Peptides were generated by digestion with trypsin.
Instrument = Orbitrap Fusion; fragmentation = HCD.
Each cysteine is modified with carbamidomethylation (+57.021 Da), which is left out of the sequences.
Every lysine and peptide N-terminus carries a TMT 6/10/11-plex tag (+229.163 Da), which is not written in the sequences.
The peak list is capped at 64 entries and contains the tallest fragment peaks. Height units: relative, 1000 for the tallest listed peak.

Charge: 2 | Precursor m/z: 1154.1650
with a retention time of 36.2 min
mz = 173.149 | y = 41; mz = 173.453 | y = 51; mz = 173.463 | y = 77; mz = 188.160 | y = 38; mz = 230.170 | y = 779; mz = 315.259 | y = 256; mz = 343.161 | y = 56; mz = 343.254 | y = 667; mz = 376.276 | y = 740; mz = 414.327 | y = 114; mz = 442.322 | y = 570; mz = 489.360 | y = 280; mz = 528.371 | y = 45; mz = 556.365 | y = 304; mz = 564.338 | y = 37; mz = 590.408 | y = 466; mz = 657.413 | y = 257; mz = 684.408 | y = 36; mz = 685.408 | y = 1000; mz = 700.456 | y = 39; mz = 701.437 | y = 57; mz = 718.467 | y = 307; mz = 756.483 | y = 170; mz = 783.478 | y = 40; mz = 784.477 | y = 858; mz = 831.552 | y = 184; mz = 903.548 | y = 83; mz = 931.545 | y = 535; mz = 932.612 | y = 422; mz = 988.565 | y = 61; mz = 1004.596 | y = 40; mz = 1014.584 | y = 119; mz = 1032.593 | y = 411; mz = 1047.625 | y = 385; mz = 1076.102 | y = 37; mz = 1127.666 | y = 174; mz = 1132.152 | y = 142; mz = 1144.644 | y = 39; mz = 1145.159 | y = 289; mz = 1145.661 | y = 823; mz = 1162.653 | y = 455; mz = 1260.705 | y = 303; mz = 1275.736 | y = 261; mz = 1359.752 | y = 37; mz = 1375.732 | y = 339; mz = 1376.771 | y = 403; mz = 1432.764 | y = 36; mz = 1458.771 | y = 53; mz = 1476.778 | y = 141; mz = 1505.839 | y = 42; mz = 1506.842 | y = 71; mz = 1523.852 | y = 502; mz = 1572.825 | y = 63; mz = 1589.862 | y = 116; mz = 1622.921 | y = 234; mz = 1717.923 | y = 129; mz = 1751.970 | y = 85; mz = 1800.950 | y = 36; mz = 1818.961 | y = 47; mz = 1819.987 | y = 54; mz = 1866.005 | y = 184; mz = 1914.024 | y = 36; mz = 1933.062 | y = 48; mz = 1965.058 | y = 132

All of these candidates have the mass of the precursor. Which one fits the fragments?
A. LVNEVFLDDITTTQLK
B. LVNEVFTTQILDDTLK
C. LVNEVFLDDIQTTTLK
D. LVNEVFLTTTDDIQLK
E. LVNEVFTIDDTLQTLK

Answer: E
Matches among the b and y ions: 17 for A, 19 for B, 17 for C, 17 for D and 26 for E.

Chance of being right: 99%
Interpreted peaks:
- cleaved tag, 230.170
- a1, 315.259
- int. VNE, 343.161
- b1, 343.254
- y1, 376.276
- a2, 414.327
- b2, 442.322
- y2, 489.360
- a3, 528.371
- b3, 556.365
- y3, 590.408
- a4, 657.413
- b4, 685.408
- y4-H2O, 700.456
- y4-NH3, 701.437
- y4, 718.467
- a5, 756.483
- b5, 784.477
- y5, 831.552
- a6, 903.548
- b6, 931.545
- a7, 1004.596
- b7-H2O, 1014.584
- b7, 1032.593
- y7, 1047.625
- b8-H2O, 1127.666
- y8-H2O, 1144.644
- p-H2O 2+, 1145.159
- y8, 1162.653
- b9, 1260.705
- y9, 1275.736
- y10-NH3, 1359.752
- b10, 1375.732
- b11-H2O, 1458.771
- b11, 1476.778
- y11-H2O, 1505.839
- y11-H2O M+1, 1506.842
- y11, 1523.852
- b12-NH3, 1572.825
- b12, 1589.862
- y12, 1622.921
- b13, 1717.923
- y13, 1751.970
- b14-H2O, 1800.950
- b14, 1818.961
- y14, 1866.005
- y15, 1965.058